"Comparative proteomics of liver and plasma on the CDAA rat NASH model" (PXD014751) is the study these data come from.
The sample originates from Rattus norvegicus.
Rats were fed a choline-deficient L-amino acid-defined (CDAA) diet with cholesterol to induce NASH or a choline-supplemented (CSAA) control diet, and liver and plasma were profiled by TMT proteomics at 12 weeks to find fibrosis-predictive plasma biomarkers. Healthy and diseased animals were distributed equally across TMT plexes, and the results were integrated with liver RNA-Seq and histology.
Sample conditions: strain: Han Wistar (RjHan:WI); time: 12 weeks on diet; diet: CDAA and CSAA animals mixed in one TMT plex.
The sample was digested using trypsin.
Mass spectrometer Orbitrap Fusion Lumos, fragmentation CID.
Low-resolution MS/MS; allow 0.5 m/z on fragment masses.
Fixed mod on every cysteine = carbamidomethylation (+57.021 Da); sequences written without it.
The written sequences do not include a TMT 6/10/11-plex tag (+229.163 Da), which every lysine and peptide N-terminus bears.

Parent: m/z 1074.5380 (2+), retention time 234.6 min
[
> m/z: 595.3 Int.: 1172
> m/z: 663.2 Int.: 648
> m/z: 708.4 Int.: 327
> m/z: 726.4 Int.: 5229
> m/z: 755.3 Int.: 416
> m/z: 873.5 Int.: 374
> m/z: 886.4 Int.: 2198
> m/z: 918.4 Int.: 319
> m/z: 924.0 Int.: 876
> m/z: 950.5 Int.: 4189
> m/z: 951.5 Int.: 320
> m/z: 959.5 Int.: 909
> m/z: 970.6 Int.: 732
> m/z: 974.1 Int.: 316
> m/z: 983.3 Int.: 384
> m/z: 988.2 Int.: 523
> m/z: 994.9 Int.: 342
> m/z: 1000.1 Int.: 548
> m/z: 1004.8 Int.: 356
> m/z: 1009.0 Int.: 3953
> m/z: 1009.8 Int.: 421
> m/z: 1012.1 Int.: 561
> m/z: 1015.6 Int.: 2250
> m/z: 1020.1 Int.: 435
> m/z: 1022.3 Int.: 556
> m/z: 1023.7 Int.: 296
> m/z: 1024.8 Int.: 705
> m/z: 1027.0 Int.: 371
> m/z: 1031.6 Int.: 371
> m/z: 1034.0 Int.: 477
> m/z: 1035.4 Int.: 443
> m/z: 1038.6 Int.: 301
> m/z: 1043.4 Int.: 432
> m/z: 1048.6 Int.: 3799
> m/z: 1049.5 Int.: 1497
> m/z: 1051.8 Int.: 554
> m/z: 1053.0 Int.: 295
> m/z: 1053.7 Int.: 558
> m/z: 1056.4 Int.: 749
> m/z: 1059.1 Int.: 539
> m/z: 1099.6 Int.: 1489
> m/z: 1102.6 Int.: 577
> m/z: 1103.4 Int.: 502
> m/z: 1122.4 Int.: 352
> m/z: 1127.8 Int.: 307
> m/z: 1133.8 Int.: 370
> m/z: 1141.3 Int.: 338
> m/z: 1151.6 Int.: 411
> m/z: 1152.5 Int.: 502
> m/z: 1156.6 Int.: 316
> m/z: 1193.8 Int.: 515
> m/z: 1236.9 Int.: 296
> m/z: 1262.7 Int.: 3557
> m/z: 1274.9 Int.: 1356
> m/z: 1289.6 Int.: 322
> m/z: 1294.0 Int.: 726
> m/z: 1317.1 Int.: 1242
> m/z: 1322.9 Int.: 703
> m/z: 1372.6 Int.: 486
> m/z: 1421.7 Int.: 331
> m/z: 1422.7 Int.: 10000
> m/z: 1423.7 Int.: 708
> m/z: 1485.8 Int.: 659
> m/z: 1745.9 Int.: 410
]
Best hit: EGILNDDIYCPPETAVL
Match confidence: high
Close rivals: none found
PTMs: only the fixed ones
Molecular formula: C92[13C]4H151N20[15N]O32S
Intensity explained: 38%
Backbone bonds with an ion: 4 of 16
Source protein: Moesin (Msn, O35763)
Taxon: Rattus norvegicus
Precursor neutral mass: 2147.061 Da
Peptide ends: one end was not made by the enzyme
Identified fragments:
[
> m/z: 595.3 Int.: 1172 <unknown>
> m/z: 663.2 Int.: 648 <unknown>
> m/z: 708.4 Int.: 327 <y7-H2O>
> m/z: 726.4 Int.: 5229 <y7>
> m/z: 755.3 Int.: 416 <unknown>
> m/z: 873.5 Int.: 374 <unknown>
> m/z: 886.4 Int.: 2198 <y8>
> m/z: 918.4 Int.: 319 <unknown>
> m/z: 924.0 Int.: 876 <unknown>
> m/z: 950.5 Int.: 4189 <unknown>
> m/z: 951.5 Int.: 320 <unknown>
> m/z: 959.5 Int.: 909 <unknown>
> m/z: 970.6 Int.: 732 <unknown>
> m/z: 974.1 Int.: 316 <unknown>
> m/z: 983.3 Int.: 384 <unknown>
> m/z: 988.2 Int.: 523 <unknown>
> m/z: 994.9 Int.: 342 <unknown>
> m/z: 1000.1 Int.: 548 <unknown>
> m/z: 1004.8 Int.: 356 <unknown>
> m/z: 1009.0 Int.: 3953 <unknown>
> m/z: 1009.8 Int.: 421 <unknown>
> m/z: 1012.1 Int.: 561 <unknown>
> m/z: 1015.6 Int.: 2250 <unknown>
> m/z: 1020.1 Int.: 435 <unknown>
> m/z: 1022.3 Int.: 556 <unknown>
> m/z: 1023.7 Int.: 296 <unknown>
> m/z: 1024.8 Int.: 705 <unknown>
> m/z: 1027.0 Int.: 371 <unknown>
> m/z: 1031.6 Int.: 371 <unknown>
> m/z: 1034.0 Int.: 477 <unknown>
> m/z: 1035.4 Int.: 443 <unknown>
> m/z: 1038.6 Int.: 301 <unknown>
> m/z: 1043.4 Int.: 432 <unknown>
> m/z: 1048.6 Int.: 3799 <unknown>
> m/z: 1049.5 Int.: 1497 <y9>
> m/z: 1051.8 Int.: 554 <unknown>
> m/z: 1053.0 Int.: 295 <unknown>
> m/z: 1053.7 Int.: 558 <unknown>
> m/z: 1056.4 Int.: 749 <unknown>
> m/z: 1059.1 Int.: 539 <unknown>
> m/z: 1099.6 Int.: 1489 <b8>
> m/z: 1102.6 Int.: 577 <unknown>
> m/z: 1103.4 Int.: 502 <unknown>
> m/z: 1122.4 Int.: 352 <unknown>
> m/z: 1127.8 Int.: 307 <unknown>
> m/z: 1133.8 Int.: 370 <unknown>
> m/z: 1141.3 Int.: 338 <unknown>
> m/z: 1151.6 Int.: 411 <unknown>
> m/z: 1152.5 Int.: 502 <unknown>
> m/z: 1156.6 Int.: 316 <unknown>
> m/z: 1193.8 Int.: 515 <unknown>
> m/z: 1236.9 Int.: 296 <unknown>
> m/z: 1262.7 Int.: 3557 <b9>
> m/z: 1274.9 Int.: 1356 <unknown>
> m/z: 1289.6 Int.: 322 <unknown>
> m/z: 1294.0 Int.: 726 <unknown>
> m/z: 1317.1 Int.: 1242 <unknown>
> m/z: 1322.9 Int.: 703 <unknown>
> m/z: 1372.6 Int.: 486 <unknown>
> m/z: 1421.7 Int.: 331 <unknown>
> m/z: 1422.7 Int.: 10000 <b10>
> m/z: 1423.7 Int.: 708 <b10 iso1>
> m/z: 1485.8 Int.: 659 <unknown>
> m/z: 1745.9 Int.: 410 <b13>
]